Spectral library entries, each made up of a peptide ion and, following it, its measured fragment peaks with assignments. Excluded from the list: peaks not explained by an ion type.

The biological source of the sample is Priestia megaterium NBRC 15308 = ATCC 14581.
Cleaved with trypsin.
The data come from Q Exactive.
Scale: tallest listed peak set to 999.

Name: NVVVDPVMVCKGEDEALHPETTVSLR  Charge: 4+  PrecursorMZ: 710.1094
(197.128,106) internal PV
(199.144,22) internal VV
(201.123,13) internal TV
(203.121,30) internal VM-CO
(214.118,171) b(2)
(227.103,14) internal PE
(231.117,16) internal VM
(232.112,22) internal CK
(251.150,12) internal LH
(296.161,26) b(3)-NH3
(312.155,109) internal VDP
(313.187,77) b(3)
(314.169,13) internal VVD
(328.171,100) internal PVM
(375.236,12) y(3)
(411.224,13) internal VVDP
(427.238,29) internal PVMV
(443.196,30) internal DPVM
(474.305,16) y(4)
(530.247,14) internal PVMVC
(575.350,17) y(5)
(676.395,117) y(6)
(743.356,23) b(14)++
(805.440,50) y(7)
(885.479,13) y(8)-NH3
(902.494,999) y(8)
(1021.542,72) y(9)-H2O
(1039.553,263) y(9)
(1152.627,46) y(10)
(1156.086,12) y(21)++
(1223.667,31) y(11)
(1352.722,26) y(12)
(1653.812,108) y(15)
(1781.907,36) y(16)
(1884.916,104) y(17)
(1983.973,61) y(18)
(2115.001,77) y(19)
(2311.144,97) y(21)
Reliability: 99%

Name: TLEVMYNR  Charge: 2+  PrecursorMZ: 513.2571
(72.081,55) imm. V
(74.061,52) a(1)
(84.045,62) imm. E-H2O
(86.097,263) imm. L/I
(102.055,30) imm. E
(104.053,25) imm. M
(136.076,176) imm. Y
(158.093,18) y(1)-NH3
(175.119,42) y(1)
(187.144,999) a(2)
(197.129,21) b(2)-H2O
(215.139,195) b(2)
(272.134,14) y(2)-NH3
(289.163,23) y(2)
(344.181,20) b(3)
(452.224,27) y(3)
(583.265,40) y(4)
(682.332,22) y(5)
(811.370,24) y(6)
Reliability: 99%

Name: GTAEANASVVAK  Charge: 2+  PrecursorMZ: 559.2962
(84.045,131) imm. E-H2O
(84.081,344) imm. K-NH3
(87.056,55) imm. N
(102.055,200) imm. E
(129.102,469) y(1)-H2O
(130.086,245) y(1)-NH3
(131.082,544) a(2)
(141.066,999) b(2)-H2O
(143.118,197) internal VA-CO
(145.097,107) internal TA-CO
(147.113,364) y(1)
(155.081,264) internal TA-H2O
(158.092,51) internal AN-CO
(159.076,299) b(2)
(171.113,93) internal VA
(173.092,466) internal TA
(183.077,66) internal AE-H2O
(186.087,129) internal AN
(187.107,54) internal SV
(200.140,157) y(2)-H2O
(201.087,685) internal AE
(212.103,892) b(3)-H2O
(218.150,403) y(2)
(230.114,81) b(3)
(257.125,47) internal ANA
(272.123,76) internal AEA
(317.218,260) y(3)
(341.145,153) b(4)-H2O
(412.183,40) b(5)-H2O
(416.288,115) y(4)
(503.318,249) y(5)
(574.356,202) y(6)
(671.365,39) y(7)-NH3
(688.399,225) y(7)
(759.435,279) y(8)
Reliability: 99%

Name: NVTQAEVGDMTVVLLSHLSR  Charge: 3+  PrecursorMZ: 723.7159
(173.092,45) internal AE-CO
(173.128,43) internal VT-CO
(175.119,141) y(1)
(183.076,58) internal AE-H2O
(183.113,87) internal VT-H2O
(186.123,999) a(2)
(197.091,144) b(2)-NH3
(200.103,52) internal QA
(201.087,129) internal AE
(201.122,110) internal VT
(211.107,69) internal EV-H2O
(212.103,64) internal TQ-H2O
(214.118,401) b(2)
(225.098,47) internal SH
(229.118,60) internal EV
(230.113,334) internal TQ
(262.150,136) y(2)
(272.124,128) internal VGD
(297.155,88) b(3)-H2O
(300.156,58) internal AEV
(301.150,151) internal TQA
(329.144,90) internal QAE
(338.180,93) internal LSH
(375.236,95) y(3)
(430.195,57) internal TQAE
(512.297,226) y(4)
(599.326,619) y(5)
(712.408,694) y(6)
(825.494,857) y(7)
(924.562,982) y(8)
(1023.632,485) y(9)
(1124.676,459) y(10)
(1255.716,329) y(11)
(1370.751,102) y(12)
(1409.752,56) y(13)-H2O
(1427.766,554) y(13)
(1526.820,87) y(14)
(1655.873,44) y(15)
Reliability: 99%

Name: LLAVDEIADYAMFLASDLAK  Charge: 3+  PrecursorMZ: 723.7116
(185.128,110) internal LA
(199.180,416) a(2)
(201.124,90) y(2)-NH3
(218.150,245) y(2)
(227.175,215) b(2)
(233.165,196) internal FL-CO
(245.076,108) internal DE
(256.092,94) internal ASD-H2O
(261.160,50) internal FL
(274.103,121) internal ASD
(286.137,42) internal AVD
(298.212,83) b(3)
(300.153,65) internal IAD
(316.152,117) internal SDL
(331.234,326) y(3)
(332.196,52) internal FLA
(358.158,62) internal DEI
(387.186,201) internal LASD
(429.197,44) internal DEIA
(446.261,136) y(4)
(533.291,270) y(5)
(604.330,999) y(6)
(641.350,117) b(6)
(717.412,454) y(7)
(864.483,414) y(8)
(940.495,212) b(9)
(995.526,119) y(9)
Reliability: 99%